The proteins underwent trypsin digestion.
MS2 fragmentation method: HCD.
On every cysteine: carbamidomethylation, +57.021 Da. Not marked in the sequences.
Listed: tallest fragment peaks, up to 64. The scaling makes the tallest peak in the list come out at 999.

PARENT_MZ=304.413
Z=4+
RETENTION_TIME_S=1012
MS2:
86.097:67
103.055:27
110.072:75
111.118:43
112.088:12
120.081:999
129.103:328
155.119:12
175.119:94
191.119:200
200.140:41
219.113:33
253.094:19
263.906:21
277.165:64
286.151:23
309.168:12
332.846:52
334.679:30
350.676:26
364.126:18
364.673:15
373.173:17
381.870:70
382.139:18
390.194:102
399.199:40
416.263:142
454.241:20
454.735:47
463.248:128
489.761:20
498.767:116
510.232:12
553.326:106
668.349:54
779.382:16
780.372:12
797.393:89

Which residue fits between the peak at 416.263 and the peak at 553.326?
The step is 137.063; histidine (H) has residue mass 137.059 and matches it.

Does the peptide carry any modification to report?
No, none.

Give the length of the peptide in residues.
Peptide length = 10 residues.

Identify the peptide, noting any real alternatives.
#1 AFAKEDHLQR (0.99)

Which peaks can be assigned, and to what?
175.119: y_1; 416.263: y_3; 553.326: y_4; 277.165: y_4++; 668.349: y_5; 334.679: y_5++; 797.393: y_6; 399.199: y_6++; 463.248: y_7++; 309.168: y_7+++; 498.767: y_8++; 332.846: y_8+++; 381.870: y_9+++; 219.113: b_2; 286.151: y_2-NH3; 779.382: y_6-H2O; 780.372: y_6-NH3; 390.194: y_6-H2O++; 454.241: y_7-H2O++; 454.735: y_7-NH3++; 489.761: y_8-H2O++; 191.119: a_2; 200.140: AK internal; 253.094: DH internal; 364.126: EDH-H2O internal; 373.173: KED internal; 382.139: EDH internal; 510.232: KEDH internal; 86.097: immonium L/I; 110.072: immonium H; 112.088: immonium R-NH3; 120.081: immonium F

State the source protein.
Zinc finger and BTB domain-containing protein 7B (ZBTB7B, O15156), residues 438 to 447.

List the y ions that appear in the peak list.
y1, y3, y4, y5, y6, y7, y8 and y9.